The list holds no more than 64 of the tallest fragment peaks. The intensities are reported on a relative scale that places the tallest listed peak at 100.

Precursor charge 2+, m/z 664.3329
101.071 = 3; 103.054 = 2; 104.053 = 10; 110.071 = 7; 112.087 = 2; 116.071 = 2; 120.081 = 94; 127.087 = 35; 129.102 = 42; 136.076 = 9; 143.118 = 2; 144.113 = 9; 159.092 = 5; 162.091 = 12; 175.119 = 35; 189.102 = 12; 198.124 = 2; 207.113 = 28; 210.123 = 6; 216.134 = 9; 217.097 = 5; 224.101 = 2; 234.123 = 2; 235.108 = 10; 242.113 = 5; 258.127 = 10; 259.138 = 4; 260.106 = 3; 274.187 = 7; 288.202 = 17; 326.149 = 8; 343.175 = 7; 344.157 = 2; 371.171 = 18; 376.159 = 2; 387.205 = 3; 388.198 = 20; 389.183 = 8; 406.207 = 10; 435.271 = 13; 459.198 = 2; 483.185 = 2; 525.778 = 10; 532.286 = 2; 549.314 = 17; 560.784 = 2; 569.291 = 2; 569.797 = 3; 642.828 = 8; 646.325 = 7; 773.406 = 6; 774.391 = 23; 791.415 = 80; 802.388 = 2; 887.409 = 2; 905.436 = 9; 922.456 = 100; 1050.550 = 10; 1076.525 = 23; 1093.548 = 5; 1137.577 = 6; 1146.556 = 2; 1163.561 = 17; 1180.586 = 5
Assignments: immonium Q (101.07) | immonium M (104.05) | immonium R-NH3 (112.09) | immonium F (120.08) | y1 (175.12) | a2 (207.11) | b2-H2O (217.10) | b2 (235.11) | int. SK(carb) (259.14) | int. MQ (260.11) | y2 (288.20) | int. NNF (376.16) | b3-H2O (388.20) | b3-NH3 (389.18) | b3 (406.21) | y3 (435.27) | y4-NH3 (532.29) | y4 (549.31) | y5-NH3 (646.33) | y6-NH3 (774.39) | y6 (791.42) | y7-NH3 (905.44) | y7 (922.46) | y8-NH3 (1076.53) | y8 (1093.55) | y9-NH3 (1163.56) | y9 (1180.59)
Peptide matches:
#1 FSK(carb)MQNNFLR	0.85
#2 (carb)-FSKMQNNFLR	0.05
Positional isomers that this scan does not fully resolve.
Theoretical neutral mass: 1326.6503 Da; Precursor mass error: +0.7 ppm; Explained intensity: 67%; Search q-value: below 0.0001; Source protein: Uncharacterized protein (DPMN_121836, A0A9D4GNJ1); Residues: 113-122; Protein's organism: Dreissena polymorpha; Order not shown by the fragments: Q5-N6

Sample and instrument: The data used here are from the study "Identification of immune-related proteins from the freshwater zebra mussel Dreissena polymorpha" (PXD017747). Sample origin: Dreissena polymorpha. Proteolysis was carried out with trypsin. What were the spectra measured on? Q Exactive HF.